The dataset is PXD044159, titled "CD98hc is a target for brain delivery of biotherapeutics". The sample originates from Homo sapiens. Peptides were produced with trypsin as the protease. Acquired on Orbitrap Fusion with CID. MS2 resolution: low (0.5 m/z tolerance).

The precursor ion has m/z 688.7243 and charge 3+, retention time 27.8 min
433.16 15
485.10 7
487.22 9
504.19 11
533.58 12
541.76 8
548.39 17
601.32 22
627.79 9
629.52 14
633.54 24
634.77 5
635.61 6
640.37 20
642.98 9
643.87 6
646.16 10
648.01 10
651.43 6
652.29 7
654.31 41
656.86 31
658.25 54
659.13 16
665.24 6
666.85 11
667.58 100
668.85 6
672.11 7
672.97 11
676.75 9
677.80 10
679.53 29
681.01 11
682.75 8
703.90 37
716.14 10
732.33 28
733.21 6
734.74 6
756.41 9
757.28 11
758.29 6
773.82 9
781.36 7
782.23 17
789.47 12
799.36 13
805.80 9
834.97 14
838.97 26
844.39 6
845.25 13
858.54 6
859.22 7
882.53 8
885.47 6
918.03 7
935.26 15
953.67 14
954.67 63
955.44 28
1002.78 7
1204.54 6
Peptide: [+229.1629]-AGERGVP[+15.9949]GPP[+15.9949]GAVGPAGK[+229.1629], probability 0.65; [+229.1629]-AGERGVP[+15.9949]GP[+15.9949]PGAVGPAGK[+229.1629], probability 0.05
The site of the modification is ambiguous.
Neutral mass: 2063.151 Da
Matched peaks (top candidate): y2 at 433.16; y3 at 504.19; y4 at 601.32; y5 at 658.25; y6 at 757.28; y8 at 885.47; y10^2 at 548.39; y12^2 at 633.54; y15^2 at 789.47; y17^2 at 882.53; b3 at 487.22; b6 at 799.36; b8^2 at 485.10; b9^2 at 533.58; b12^2 at 654.31; b13^2 at 703.90; b14^2 at 732.33; y5-18 at 640.37; y5 isotope at 659.13; y6 isotope at 758.29